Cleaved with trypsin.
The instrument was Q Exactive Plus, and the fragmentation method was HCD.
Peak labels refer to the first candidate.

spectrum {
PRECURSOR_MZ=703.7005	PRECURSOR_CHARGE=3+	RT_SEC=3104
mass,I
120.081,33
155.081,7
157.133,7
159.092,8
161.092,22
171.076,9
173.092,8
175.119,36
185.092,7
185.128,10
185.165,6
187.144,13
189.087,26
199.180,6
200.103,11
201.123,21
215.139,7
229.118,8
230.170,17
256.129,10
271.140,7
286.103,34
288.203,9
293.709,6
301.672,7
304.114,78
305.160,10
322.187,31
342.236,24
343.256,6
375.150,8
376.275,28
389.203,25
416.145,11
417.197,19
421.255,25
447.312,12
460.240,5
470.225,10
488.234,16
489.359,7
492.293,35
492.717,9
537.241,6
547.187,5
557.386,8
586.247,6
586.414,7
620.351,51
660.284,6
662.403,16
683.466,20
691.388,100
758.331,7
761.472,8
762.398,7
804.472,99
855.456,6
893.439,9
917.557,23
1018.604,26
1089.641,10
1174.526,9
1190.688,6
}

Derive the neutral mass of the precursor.
Evaluating 3 × (m/z − 1.00728) gives 2108.080 Da.

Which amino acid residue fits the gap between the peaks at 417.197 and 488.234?
Gap of 71.037 observed, consistent with residue mass 71.037 for alanine (A).

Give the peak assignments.
175.119 is y1 +R, 322.187 is y2 +F, 421.255 is y3 +V, 492.293 is y4 +A, 620.351 is y5 +Q, 691.388 is y6 +A, 804.472 is y7 +L, 917.557 is y8 +I, 1018.604 is y9 +T, 1089.641 is y10 +A, 1190.688 is y11 +T, 189.087 is b2 +TS, 304.114 is b3 +D, 417.197 is b4 +I, 488.234 is b5 +A, 660.284 is b7 +GD, 305.160 is y2-NH3, 171.076 is b2-H2O, 286.103 is b3-H2O, 470.225 is b5-H2O, 1174.526 is b13-H2O, 161.092 is a2, 389.203 is a4, 460.240 is a5, 155.081 is TA-H2O internal, 157.133 is IA-CO internal, 173.092 is TA internal, 185.128 is IA internal, 187.144 is TI-CO internal, 200.103 is AQ internal, 201.123 is DI-CO internal, 215.139 is TI internal, 229.118 is DI internal, 271.140 is AQA internal, 375.150 is DGTT internal, 120.081 is imm. F

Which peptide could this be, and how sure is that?
- TSDIAGDGTTTATILAQAVFR | near certain